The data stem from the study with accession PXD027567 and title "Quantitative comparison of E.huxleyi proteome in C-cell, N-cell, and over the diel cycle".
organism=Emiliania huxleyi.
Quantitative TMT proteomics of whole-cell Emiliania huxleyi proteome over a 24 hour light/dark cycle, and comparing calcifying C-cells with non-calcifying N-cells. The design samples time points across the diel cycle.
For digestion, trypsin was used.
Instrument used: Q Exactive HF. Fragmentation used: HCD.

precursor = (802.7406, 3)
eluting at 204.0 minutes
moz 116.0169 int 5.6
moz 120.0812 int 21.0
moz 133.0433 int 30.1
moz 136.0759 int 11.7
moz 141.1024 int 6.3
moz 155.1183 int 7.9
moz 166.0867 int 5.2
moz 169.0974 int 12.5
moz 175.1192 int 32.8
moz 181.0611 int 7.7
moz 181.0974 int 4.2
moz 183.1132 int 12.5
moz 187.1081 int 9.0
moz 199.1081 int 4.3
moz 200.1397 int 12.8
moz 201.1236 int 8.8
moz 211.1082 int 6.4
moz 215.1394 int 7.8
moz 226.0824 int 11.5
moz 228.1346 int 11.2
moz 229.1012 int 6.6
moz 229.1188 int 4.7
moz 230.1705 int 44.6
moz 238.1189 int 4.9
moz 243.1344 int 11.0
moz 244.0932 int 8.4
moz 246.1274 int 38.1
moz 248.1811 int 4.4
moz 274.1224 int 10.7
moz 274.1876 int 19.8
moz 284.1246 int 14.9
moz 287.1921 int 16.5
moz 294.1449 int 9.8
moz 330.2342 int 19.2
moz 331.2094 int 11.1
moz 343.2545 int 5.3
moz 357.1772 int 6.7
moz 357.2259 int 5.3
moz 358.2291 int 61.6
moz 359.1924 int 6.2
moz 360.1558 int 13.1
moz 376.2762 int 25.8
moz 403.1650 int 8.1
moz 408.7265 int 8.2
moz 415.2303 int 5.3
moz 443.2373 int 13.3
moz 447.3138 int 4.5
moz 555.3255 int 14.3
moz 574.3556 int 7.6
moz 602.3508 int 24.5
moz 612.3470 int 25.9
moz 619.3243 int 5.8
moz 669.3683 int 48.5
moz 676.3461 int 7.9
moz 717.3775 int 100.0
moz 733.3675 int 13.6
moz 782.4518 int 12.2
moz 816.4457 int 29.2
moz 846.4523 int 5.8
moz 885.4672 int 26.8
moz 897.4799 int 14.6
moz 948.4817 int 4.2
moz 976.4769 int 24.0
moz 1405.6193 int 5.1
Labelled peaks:
175.12: y1+
274.19: y2+
619.32: y5+
676.35: y6+
733.37: y7+
846.45: y8+
287.19: b1+
358.23: b2+
602.35: b4+
717.38: b5+
816.45: b6+
976.48: b7+
357.23: y3-CH4SO+
555.33: y5-CH4SO+
612.35: y6-CH4SO+
669.37: y7-CH4SO+
782.45: y8-CH4SO+
897.48: y9-CH4SO+
330.23: a2+
574.36: a4+
948.48: a7+
228.13: internal IGG
357.18: internal IEN
360.16: internal PFD
403.17: internal C(cam)IE
120.08: Imm-F
133.04: Imm-C(cam)
230.17: cleaved tag
Best match: (tmt)-GAPFDVC(cam)IENIDIGGPTM(ox)VR 99%
Elemental formula: C101[13C]4H169N26[15N]O33S2; Precursor mass error: +3.2 ppm; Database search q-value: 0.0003; Protein match: Bifunctional phosphoribosylaminoimidazolecarboxamide formyltransferase (EMIHUDRAFT_424199, R1ELN4); Position in protein: 112-131; Observed mass: 2405.200 Da